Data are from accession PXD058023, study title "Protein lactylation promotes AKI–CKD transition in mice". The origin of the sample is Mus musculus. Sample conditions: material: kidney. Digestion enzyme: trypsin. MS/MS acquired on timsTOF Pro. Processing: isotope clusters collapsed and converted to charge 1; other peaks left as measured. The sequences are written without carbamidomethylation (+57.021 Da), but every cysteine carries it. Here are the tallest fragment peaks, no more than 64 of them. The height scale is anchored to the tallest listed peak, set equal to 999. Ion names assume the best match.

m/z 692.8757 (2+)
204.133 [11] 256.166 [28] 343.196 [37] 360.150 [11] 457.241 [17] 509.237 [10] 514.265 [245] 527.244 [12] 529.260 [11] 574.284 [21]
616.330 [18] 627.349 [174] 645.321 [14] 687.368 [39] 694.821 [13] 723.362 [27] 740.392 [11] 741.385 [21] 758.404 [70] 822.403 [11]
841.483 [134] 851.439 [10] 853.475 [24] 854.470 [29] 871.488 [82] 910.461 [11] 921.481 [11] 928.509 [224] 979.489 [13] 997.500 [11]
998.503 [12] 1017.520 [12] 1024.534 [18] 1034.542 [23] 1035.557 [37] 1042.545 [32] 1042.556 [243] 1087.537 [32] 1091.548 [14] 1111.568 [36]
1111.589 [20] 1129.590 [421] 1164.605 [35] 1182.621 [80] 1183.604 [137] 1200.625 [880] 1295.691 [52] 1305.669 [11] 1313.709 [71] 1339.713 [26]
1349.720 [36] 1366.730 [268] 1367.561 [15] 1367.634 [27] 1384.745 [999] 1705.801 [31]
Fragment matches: y2 = 204.13 | b3 = 256.17 | b4 = 343.20 | int ASNS = 360.15 | b5 = 457.24 | y4 = 514.27 | b6-17 = 527.24 | y5 = 627.35 | b7-18 = 740.39 | b7-17 = 741.39 | b7 = 758.40 | y6 = 841.48 | b8-18 = 853.48 | b8-17 = 854.47 | b8 = 871.49 | y7 = 928.51 | b9-17 = 1017.52 | y8-18 = 1024.53 | b9 = 1034.54 | y8 = 1042.56 | y9-18 = 1111.57 | y9 = 1129.59 | b10-17 = 1164.61 | y10-18 = 1182.62 | y10-17 = 1183.60 | y10 = 1200.63 | y11-18 = 1295.69 | y11 = 1313.71 | precursor = 1384.75
Peptide call: AIASNSK(+86.04)IYFGK, highly likely
Mods: hydroxyisobutyrylation on K7
Molecular formula: C64H101N15O19
Matched intensity: 84%
Bonds covered: 10 of 11
Protein match: Erlin-2 (Erlin2, Q8BFZ9)
Precursor neutral mass: 1383.737 Da
Residues the ladder does not order: G11-K12